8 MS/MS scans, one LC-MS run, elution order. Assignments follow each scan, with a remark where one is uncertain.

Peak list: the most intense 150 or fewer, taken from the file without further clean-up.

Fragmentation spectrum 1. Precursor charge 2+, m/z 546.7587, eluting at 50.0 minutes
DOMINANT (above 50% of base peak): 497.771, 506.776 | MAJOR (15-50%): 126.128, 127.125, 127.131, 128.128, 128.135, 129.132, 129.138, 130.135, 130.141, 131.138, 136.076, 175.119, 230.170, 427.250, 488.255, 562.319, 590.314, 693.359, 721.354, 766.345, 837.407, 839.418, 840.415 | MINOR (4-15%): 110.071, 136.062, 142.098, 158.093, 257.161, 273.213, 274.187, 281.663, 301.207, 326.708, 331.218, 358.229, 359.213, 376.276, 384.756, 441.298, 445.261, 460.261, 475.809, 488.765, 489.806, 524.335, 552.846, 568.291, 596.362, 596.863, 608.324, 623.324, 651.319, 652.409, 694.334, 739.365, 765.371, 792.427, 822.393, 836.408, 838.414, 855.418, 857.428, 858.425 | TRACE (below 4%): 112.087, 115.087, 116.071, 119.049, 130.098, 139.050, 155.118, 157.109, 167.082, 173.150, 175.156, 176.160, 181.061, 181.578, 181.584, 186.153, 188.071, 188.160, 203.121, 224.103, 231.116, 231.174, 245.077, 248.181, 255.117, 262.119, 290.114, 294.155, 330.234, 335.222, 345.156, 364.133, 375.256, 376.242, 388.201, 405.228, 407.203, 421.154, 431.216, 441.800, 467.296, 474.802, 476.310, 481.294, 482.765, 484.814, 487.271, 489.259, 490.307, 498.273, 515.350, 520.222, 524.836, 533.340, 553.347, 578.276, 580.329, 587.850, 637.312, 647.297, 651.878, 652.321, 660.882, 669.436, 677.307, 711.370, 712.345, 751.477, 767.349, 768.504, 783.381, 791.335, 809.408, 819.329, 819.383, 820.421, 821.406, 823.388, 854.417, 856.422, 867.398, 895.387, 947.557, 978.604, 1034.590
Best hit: [TMT6plex]-AGS[Phospho]YMVR
Match confidence: very strong
Annotation: 112.087: immonium R-NH3, 126.128: reporter, 127.125: reporter, 127.131: reporter, 128.128: reporter, 128.135: reporter, 129.132: reporter, 129.138: reporter, 130.135: reporter, 130.141: reporter, 131.138: reporter, 136.076: immonium Y, 157.109: y1-H2O+, 158.093: y1-NH3+, 175.119: y1+, 230.170: cleaved tag, 231.174: cleaved tag isotope, 257.161: y2-NH3+, 273.213: a1+, 274.187: y2+, 301.207: b1+, 330.234: a2+, 358.229: b2+, 388.201: y3-NH3+, 405.228: y3+, 427.250: b3-H3PO4+, 497.771: prec-H3PO4++, 498.273: prec-H3PO4++ isotope, 568.291: y4+, 590.314: b4-H3PO4+, 637.312: y5-H3PO4+, 694.334: y6-H3PO4+, 721.354: b5-H3PO4+, 791.335: a5+, 819.329: b5+, 820.421: b6-H3PO4+

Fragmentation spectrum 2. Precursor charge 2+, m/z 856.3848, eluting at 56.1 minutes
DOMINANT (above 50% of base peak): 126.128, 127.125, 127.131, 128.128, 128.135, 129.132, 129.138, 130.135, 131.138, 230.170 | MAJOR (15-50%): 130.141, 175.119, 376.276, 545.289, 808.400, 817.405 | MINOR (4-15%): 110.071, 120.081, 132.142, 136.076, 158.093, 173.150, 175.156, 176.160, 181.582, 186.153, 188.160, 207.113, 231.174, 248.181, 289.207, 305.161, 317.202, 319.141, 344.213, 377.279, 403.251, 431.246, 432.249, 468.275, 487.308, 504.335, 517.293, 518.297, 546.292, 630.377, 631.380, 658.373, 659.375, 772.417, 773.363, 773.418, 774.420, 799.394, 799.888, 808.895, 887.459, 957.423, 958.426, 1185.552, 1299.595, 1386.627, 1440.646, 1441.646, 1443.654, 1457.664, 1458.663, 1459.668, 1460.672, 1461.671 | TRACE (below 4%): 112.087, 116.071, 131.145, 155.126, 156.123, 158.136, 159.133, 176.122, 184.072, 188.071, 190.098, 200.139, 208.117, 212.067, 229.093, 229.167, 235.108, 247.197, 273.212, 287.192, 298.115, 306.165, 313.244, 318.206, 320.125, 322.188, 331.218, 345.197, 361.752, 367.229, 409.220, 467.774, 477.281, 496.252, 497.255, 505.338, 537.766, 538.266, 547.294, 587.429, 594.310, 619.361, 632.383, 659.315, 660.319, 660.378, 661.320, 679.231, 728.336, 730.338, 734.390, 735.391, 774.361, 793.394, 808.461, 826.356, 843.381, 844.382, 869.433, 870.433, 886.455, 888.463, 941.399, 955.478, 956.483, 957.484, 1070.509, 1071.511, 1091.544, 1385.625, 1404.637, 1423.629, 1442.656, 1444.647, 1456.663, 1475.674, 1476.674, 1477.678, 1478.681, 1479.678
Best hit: [TMT6plex]-SNNINNS[Phospho]YSSFR
Match confidence: very strong
Annotation: 112.087: immonium R-NH3, 120.081: immonium F, 126.128: reporter, 127.125: reporter, 127.131: reporter, 128.128: reporter, 128.135: reporter, 129.132: reporter, 129.138: reporter, 130.135: reporter, 130.141: reporter, 131.138: reporter, 131.145: reporter, 132.142: reporter isotope, 136.076: immonium Y, 158.093: y1-NH3+, 175.119: y1+, 176.122: y1+ isotope, 230.170: cleaved tag, 231.174: cleaved tag isotope, 289.207: a1+, 305.161: y2-NH3+, 306.165: y2-NH3+ isotope, 317.202: b1+, 318.206: b1+ isotope, 322.188: y2+, 403.251: a2+, 409.220: y3+, 431.246: b2+, 432.249: b2+ isotope, 496.252: y4+, 517.293: a3+, 518.297: a3+ isotope, 545.289: b3+, 546.292: b3+ isotope, 547.294: b3+ 2nd isotope, 630.377: a4+, 658.373: b4+, 659.315: y5+, 728.336: y6-H3PO4+, 772.417: b5+, 869.433: b6-NH3+, 870.433: b6-NH3+ isotope, 886.455: b6+, 955.478: b7-H3PO4+

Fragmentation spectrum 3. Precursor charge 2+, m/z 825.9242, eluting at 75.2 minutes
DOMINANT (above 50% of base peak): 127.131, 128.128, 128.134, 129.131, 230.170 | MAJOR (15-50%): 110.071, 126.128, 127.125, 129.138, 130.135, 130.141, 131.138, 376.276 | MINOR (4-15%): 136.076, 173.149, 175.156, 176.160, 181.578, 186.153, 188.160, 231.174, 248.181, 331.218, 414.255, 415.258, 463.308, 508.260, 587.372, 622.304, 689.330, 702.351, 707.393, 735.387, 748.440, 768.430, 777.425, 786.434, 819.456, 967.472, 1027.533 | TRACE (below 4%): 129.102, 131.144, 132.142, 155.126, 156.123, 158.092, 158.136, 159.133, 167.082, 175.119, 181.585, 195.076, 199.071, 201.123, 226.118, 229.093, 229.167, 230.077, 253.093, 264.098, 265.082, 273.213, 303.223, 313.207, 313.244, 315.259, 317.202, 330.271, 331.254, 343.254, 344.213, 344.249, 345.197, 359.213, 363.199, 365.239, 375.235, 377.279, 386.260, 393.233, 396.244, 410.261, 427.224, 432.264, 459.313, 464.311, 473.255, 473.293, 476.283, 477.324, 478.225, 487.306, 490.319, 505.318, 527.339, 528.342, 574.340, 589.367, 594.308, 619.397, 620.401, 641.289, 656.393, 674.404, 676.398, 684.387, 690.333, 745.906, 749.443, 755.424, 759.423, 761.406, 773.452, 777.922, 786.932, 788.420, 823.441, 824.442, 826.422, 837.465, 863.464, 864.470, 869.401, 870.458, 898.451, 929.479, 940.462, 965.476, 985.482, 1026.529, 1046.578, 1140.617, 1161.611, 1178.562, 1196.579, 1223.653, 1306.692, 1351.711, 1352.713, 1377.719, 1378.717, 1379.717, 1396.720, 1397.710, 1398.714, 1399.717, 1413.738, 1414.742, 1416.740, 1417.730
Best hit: [TMT6plex]-TTIY[Phospho]DEGVSK[TMT6plex]
Match confidence: weak
Next best: [TMT6plex]-TT[Phospho]IYDEGVSK[TMT6plex] (weak)
Positional isomers that this scan does not fully resolve.
Annotation under the best match: 126.128: reporter, 127.125: reporter, 127.131: reporter, 128.128: reporter, 128.134: reporter, 129.131: reporter, 129.138: reporter, 130.135: reporter, 130.141: reporter, 131.138: reporter, 131.144: reporter, 132.142: reporter isotope, 136.076: immonium Y, 230.170: cleaved tag, 231.174: cleaved tag isotope, 303.223: a1+, 331.218: b1+, 376.276: y1+, 377.279: y1+ isotope, 414.255: b2-H2O+, 415.258: b2-H2O+ isotope, 432.264: b2+, 463.308: y2+, 464.311: y2+ isotope, 527.339: b3-H2O+, 528.342: b3-H2O+ isotope, 619.397: y4+, 748.440: y5+, 749.443: y5+ isotope, 863.464: y6+

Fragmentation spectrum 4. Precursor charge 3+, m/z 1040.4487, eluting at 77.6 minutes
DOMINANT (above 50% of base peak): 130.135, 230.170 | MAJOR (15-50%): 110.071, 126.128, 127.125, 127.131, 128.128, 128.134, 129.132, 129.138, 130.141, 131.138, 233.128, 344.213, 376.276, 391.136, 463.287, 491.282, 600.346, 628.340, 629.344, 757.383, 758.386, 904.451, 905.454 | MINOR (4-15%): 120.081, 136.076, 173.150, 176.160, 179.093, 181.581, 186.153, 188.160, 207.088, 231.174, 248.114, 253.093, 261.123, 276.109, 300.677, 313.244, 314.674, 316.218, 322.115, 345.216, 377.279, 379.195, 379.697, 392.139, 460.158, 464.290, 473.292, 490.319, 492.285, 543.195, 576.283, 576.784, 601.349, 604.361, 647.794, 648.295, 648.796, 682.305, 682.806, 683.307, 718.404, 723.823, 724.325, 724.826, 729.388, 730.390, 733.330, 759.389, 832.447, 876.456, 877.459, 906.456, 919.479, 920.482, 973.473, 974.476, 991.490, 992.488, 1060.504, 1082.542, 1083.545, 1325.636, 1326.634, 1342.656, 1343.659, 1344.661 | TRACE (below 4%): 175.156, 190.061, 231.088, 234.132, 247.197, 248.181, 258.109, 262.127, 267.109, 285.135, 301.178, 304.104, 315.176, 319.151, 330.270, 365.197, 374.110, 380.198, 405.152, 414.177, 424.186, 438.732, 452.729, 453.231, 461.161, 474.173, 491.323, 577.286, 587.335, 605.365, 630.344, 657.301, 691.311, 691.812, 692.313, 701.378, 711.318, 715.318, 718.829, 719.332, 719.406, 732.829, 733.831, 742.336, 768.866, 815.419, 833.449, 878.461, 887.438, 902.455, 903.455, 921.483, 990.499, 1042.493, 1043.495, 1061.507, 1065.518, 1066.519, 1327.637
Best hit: [TMT6plex]-NFHEFSS[Phospho]HDS[Phospho]TVPYYSNNNNK[TMT6plex]
Match confidence: weak
Next best: [TMT6plex]-NFHEFSS[Phospho]HDST[Phospho]VPYYSNNNNK[TMT6plex] (very weak); [TMT6plex]-NFHEFSSHDS[Phospho]T[Phospho]VPYYSNNNNK[TMT6plex] (very weak); [TMT6plex]-NFHEFS[Phospho]SHDS[Phospho]TVPYYSNNNNK[TMT6plex] (very weak)
Positional isomers that this scan does not fully resolve.
Annotation under the best match: 110.071: immonium H, 120.081: immonium F, 126.128: reporter, 127.125: reporter, 127.131: reporter, 128.128: reporter, 128.134: reporter, 129.132: reporter, 129.138: reporter, 130.135: reporter, 130.141: reporter, 131.138: reporter, 136.076: immonium Y, 230.170: cleaved tag, 231.174: cleaved tag isotope, 233.128: int. PY-CO, 234.132: int. PY-CO isotope, 253.093: int. HD, 261.123: int. PY, 262.127: int. PY isotope, 267.109: int. HE, 285.135: int. FH, 314.674: b3++, 315.176: b3++ isotope, 316.218: a1+, 344.213: b1+, 345.216: b1+ isotope, 376.276: y1+, 377.279: y1+ isotope, 379.195: b4++, 379.697: b4++ isotope, 380.198: b4++ 2nd isotope, 414.177: int. FHE, 424.186: int. PYY, 452.729: b5++, 463.287: a2+, 464.290: a2+ isotope, 473.292: y2-NH3+, 490.319: y2+, 491.282: b2+, 491.323: y2+ isotope, 492.285: b2+ isotope, 587.335: y3-NH3+, 600.346: a3+, 601.349: a3+ isotope, 604.361: y3+, 605.365: y3+ isotope, 628.340: b3+, 629.344: b3+ isotope, 630.344: b3+ 2nd isotope, 701.378: y4-NH3+, 718.404: y4+, 719.406: y4+ isotope, 729.388: a4+, 730.390: a4+ isotope, 757.383: b4+, 758.386: b4+ isotope, 759.389: b4+ 2nd isotope, 815.419: y5-NH3+, 832.447: y5+, 833.449: y5+ isotope, 876.456: a5+, 877.459: a5+ isotope, 878.461: a5+ 2nd isotope, 902.455: y6-NH3+, 903.455: y6-NH3+ isotope, 904.451: b5+, 905.454: b5+ isotope, 906.456: b5+ 2nd isotope, 919.479: y6+, 920.482: y6+ isotope, 921.483: y6+ 2nd isotope, 973.473: b6-H2O+, 974.476: b6-H2O+ isotope, 991.490: b6+, 992.488: b6+ isotope, 1060.504: b7-H3PO4+, 1061.507: b7-H3PO4+ isotope, 1065.518: y7-NH3+, 1066.519: y7-NH3+ isotope, 1082.542: y7+, 1083.545: y7+ isotope, 1325.636: y9-NH3+, 1326.634: y9-NH3+ isotope, 1327.637: y9-NH3+ 2nd isotope, 1342.656: y9+, 1343.659: y9+ isotope, 1344.661: y9+ 2nd isotope

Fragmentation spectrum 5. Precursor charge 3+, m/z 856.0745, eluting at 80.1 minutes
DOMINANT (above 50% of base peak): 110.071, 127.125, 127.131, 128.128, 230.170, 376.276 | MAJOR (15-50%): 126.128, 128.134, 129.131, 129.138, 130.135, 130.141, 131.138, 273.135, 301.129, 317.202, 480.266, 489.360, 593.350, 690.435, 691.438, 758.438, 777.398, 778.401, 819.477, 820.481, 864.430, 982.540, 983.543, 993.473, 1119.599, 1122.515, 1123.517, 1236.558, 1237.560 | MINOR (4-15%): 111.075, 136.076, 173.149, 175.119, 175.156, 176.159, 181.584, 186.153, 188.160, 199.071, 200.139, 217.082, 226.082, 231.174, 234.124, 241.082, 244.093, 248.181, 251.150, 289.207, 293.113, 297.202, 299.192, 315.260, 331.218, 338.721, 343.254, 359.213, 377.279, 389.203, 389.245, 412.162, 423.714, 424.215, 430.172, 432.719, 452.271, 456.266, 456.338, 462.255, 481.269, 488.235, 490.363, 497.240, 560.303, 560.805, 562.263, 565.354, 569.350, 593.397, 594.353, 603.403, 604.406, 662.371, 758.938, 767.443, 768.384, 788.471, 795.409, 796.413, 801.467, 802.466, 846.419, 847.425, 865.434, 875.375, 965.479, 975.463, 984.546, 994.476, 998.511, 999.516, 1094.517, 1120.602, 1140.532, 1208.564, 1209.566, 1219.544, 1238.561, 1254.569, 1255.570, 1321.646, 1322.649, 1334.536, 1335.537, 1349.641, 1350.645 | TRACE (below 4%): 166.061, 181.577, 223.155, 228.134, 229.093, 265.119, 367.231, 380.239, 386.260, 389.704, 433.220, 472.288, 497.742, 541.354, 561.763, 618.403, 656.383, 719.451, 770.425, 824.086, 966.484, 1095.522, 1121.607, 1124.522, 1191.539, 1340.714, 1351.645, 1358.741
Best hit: [TMT6plex]-SYIS[Phospho]DSEENIHYESNIK[TMT6plex]
Match confidence: strong
Annotation: 110.071: immonium H, 111.075: immonium H isotope, 126.128: reporter, 127.125: reporter, 127.131: reporter, 128.128: reporter, 128.134: reporter, 129.131: reporter, 129.138: reporter, 130.135: reporter, 130.141: reporter, 131.138: reporter, 136.076: immonium Y, 199.071: int. SE-H2O, 200.139: int. NI-CO, 217.082: int. SE, 223.155: int. IH-CO, 226.082: int. EN-H2O, 228.134: int. NI, 230.170: cleaved tag, 231.174: cleaved tag isotope, 244.093: int. EN, 251.150: int. IH, 265.119: int. YE-CO, 273.135: int. HY-CO, 289.207: a1+, 293.113: int. YE, 301.129: int. HY, 317.202: b1+, 376.276: y1+, 377.279: y1+ isotope, 412.162: int. HYE-H2O, 430.172: int. HYE, 452.271: a2+, 462.255: b2-H2O+, 480.266: b2+, 481.269: b2+ isotope, 489.360: y2+, 490.363: y2+ isotope, 560.303: y7++, 560.805: y7++ isotope, 565.354: a3+, 593.350: b3+, 594.353: b3+ isotope, 603.403: y3+, 604.406: y3+ isotope, 662.371: b4-H3PO4+, 690.435: y4+, 691.438: y4+ isotope, 777.398: b5-H3PO4+, 778.401: b5-H3PO4+ isotope, 801.467: y5-H2O+, 802.466: y5-H2O+ isotope, 819.477: y5+, 820.481: y5+ isotope, 846.419: y12++, 864.430: b6-H3PO4+, 865.434: b6-H3PO4+ isotope, 875.375: b5+, 982.540: y6+, 983.543: y6+ isotope, 984.546: y6+ 2nd isotope, 993.473: b7-H3PO4+, 994.476: b7-H3PO4+ isotope, 1119.599: y7+, 1120.602: y7+ isotope, 1121.607: y7+ 2nd isotope, 1122.515: b8-H3PO4+, 1123.517: b8-H3PO4+ isotope, 1124.522: b8-H3PO4+ 2nd isotope, 1236.558: b9-H3PO4+, 1237.560: b9-H3PO4+ isotope, 1238.561: b9-H3PO4+ 2nd isotope, 1334.536: b9+, 1335.537: b9+ isotope, 1349.641: b10-H3PO4+, 1350.645: b10-H3PO4+ isotope, 1351.645: b10-H3PO4+ 2nd isotope

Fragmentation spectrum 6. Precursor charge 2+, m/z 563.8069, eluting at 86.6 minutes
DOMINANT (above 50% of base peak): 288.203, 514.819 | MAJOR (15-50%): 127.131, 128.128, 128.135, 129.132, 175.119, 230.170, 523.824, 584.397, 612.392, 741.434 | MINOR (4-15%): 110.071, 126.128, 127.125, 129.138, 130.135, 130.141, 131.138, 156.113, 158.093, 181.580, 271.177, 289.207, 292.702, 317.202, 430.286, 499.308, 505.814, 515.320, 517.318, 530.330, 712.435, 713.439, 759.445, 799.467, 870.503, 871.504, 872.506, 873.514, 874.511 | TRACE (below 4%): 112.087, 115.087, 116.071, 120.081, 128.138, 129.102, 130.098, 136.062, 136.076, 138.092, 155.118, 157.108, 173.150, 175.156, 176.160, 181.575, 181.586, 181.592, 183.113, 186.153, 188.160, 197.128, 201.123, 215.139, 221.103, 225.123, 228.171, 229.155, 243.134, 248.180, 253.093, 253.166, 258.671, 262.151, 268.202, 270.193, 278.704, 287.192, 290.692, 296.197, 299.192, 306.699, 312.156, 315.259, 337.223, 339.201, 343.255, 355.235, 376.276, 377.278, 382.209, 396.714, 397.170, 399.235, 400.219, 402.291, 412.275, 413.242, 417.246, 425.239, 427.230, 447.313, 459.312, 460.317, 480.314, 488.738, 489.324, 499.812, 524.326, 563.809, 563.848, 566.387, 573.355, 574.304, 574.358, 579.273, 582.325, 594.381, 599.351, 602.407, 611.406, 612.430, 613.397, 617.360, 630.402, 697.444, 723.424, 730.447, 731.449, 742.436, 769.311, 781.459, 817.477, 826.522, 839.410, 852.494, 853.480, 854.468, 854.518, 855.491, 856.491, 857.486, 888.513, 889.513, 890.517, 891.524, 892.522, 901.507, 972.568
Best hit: [TMT6plex]-SLS[Phospho]IELR
Match confidence: very strong
Annotation: 112.087: immonium R-NH3, 126.128: reporter, 127.125: reporter, 127.131: reporter, 128.128: reporter, 128.135: reporter, 128.138: reporter, 129.132: reporter, 129.138: reporter, 130.135: reporter, 130.141: reporter, 131.138: reporter, 157.108: y1-H2O+, 158.093: y1-NH3+, 175.119: y1+, 215.139: int. IE-CO, 225.123: int. IE-H2O, 230.170: cleaved tag, 243.134: int. IE, 270.193: y2-H2O+, 271.177: y2-NH3+, 288.203: y2+, 289.207: y2+ isotope, 317.202: b1+, 399.235: y3-H2O+, 400.219: y3-NH3+, 402.291: a2+, 412.275: b2-H2O+, 417.246: y3+, 430.286: b2+, 499.308: b3-H3PO4+, 514.819: prec-H3PO4++, 515.320: prec-H3PO4++ isotope, 530.330: y4+, 563.809: prec++, 579.273: b3-H2O+, 599.351: y5-H3PO4+, 612.392: b4-H3PO4+, 613.397: b4-H3PO4+ isotope, 712.435: y6-H3PO4+, 741.434: b5-H3PO4+, 742.436: b5-H3PO4+ isotope, 839.410: b5+, 854.518: b6-H3PO4+

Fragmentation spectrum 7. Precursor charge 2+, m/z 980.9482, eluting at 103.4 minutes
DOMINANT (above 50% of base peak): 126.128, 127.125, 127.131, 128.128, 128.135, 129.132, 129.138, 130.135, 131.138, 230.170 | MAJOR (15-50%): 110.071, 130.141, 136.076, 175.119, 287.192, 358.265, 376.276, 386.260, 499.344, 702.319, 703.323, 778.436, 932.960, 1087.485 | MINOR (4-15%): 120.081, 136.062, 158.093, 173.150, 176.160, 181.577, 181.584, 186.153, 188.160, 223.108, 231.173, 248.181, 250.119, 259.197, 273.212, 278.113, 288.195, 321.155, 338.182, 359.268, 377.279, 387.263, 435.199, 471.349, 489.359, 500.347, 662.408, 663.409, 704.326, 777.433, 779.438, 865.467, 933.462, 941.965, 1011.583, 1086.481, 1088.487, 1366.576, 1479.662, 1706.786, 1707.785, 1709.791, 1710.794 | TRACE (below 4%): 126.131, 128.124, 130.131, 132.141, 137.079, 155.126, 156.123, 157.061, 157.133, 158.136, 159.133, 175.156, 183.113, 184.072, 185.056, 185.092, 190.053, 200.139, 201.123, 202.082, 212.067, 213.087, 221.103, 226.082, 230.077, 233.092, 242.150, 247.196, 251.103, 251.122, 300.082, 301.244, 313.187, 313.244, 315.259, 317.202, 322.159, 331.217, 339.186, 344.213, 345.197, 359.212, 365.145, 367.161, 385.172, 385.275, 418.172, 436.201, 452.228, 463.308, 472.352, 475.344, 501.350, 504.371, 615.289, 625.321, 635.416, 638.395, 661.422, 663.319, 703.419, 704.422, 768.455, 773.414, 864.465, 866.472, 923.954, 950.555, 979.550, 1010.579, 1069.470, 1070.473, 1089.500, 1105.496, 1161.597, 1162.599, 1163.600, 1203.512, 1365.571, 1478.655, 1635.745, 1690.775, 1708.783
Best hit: [TMT6plex]-GVLYDSLS[Phospho]DSYNYR
Match confidence: strong
Next best: [TMT6plex]-GVLYDS[Phospho]LSDSYNYR (very weak)
Positional isomers that this scan does not fully resolve.
Annotation under the best match: 126.128: reporter, 126.131: reporter, 127.125: reporter, 127.131: reporter, 128.124: reporter, 128.128: reporter, 128.135: reporter, 129.132: reporter, 129.138: reporter, 130.131: reporter, 130.135: reporter, 130.141: reporter, 131.138: reporter, 132.141: reporter isotope, 136.076: immonium Y, 137.079: immonium Y isotope, 158.093: y1-NH3+, 175.119: y1+, 230.170: cleaved tag, 231.173: cleaved tag isotope, 259.197: a1+, 287.192: b1+, 288.195: b1+ isotope, 321.155: y2-NH3+, 338.182: y2+, 339.186: y2+ isotope, 358.265: a2+, 359.268: a2+ isotope, 365.145: int. SYN, 386.260: b2+, 387.263: b2+ isotope, 435.199: y3-NH3+, 436.201: y3-NH3+ isotope, 452.228: y3+, 471.349: a3+, 472.352: a3+ isotope, 499.344: b3+, 500.347: b3+ isotope, 501.350: b3+ 2nd isotope, 615.289: y4+, 662.408: b4+, 702.319: y5+, 777.433: b5+, 864.465: b6+, 1086.481: y9-H3PO4+, 1161.597: b9-H3PO4+

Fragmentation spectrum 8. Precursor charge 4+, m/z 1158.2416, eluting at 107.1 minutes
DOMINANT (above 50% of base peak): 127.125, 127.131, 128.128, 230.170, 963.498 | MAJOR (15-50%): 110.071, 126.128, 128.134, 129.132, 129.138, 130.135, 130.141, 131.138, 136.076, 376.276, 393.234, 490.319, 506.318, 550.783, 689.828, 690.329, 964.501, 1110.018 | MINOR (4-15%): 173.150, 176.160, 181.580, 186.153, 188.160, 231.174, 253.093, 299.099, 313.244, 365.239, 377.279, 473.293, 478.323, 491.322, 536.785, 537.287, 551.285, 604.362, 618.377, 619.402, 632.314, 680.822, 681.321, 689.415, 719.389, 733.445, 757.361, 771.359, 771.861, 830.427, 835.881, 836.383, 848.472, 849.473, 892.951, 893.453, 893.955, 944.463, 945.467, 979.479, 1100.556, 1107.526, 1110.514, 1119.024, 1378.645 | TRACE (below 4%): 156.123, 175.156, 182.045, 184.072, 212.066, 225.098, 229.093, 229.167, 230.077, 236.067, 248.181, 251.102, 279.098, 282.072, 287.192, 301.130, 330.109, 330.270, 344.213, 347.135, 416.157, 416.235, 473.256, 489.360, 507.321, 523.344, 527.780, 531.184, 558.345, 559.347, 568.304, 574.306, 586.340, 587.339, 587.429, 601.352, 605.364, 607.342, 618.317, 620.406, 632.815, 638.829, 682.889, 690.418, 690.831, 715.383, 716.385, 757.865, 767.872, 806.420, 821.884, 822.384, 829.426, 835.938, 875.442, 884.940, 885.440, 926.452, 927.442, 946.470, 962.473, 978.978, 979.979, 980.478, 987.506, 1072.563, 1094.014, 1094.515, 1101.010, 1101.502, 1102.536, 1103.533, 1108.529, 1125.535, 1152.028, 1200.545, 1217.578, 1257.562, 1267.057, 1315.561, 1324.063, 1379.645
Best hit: [TMT6plex]-K[TMT6plex]NERENYYNDGDNDDDDDIS[Phospho]NYLNDS[Phospho]NDAQNK[TMT6plex]
Match confidence: weak
Next best: [TMT6plex]-K[TMT6plex]NERENYYNDGDNDDDDDISNY[Phospho]LNDS[Phospho]NDAQNK[TMT6plex] (very weak)
Positional isomers that this scan does not fully resolve.
Annotation under the best match: 126.128: reporter, 127.125: reporter, 127.131: reporter, 128.128: reporter, 128.134: reporter, 129.132: reporter, 129.138: reporter, 130.135: reporter, 130.141: reporter, 131.138: reporter, 136.076: immonium Y, 230.170: cleaved tag, 231.174: cleaved tag isotope, 376.276: y1+, 377.279: y1+ isotope, 473.293: y2-NH3+, 490.319: y2+, 491.322: y2+ isotope, 587.429: b1+, 601.352: y3-NH3+, 618.377: y3+, 689.415: y4+, 690.418: y4+ isotope, 892.951: b10++, 893.453: b10++ isotope, 893.955: b10++ 2nd isotope, 978.978: b12++, 987.506: y7-H3PO4+, 1102.536: y8-H3PO4+, 1103.533: y8-H3PO4+ isotope

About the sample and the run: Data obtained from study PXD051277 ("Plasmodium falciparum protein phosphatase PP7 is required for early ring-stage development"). Organism: Plasmodium falciparum 3D7. Sample details: strain: 3D7 DiCre PP7-HA:loxP; material: schizonts (saponin-lysed parasite pellet); medium: RPMI 1640 with Albumax II in human erythrocytes; extract: SMOAC phosphopeptide enrichment, basic reversed-phase fractionation; tmt channels: vehicle (DMSO) vs rapamycin-induced PP7 disruption, 5 each; fraction: fraction 4. Protein digestion was performed with trypsin. MS/MS on Orbitrap Eclipse, fragmentation by HCD.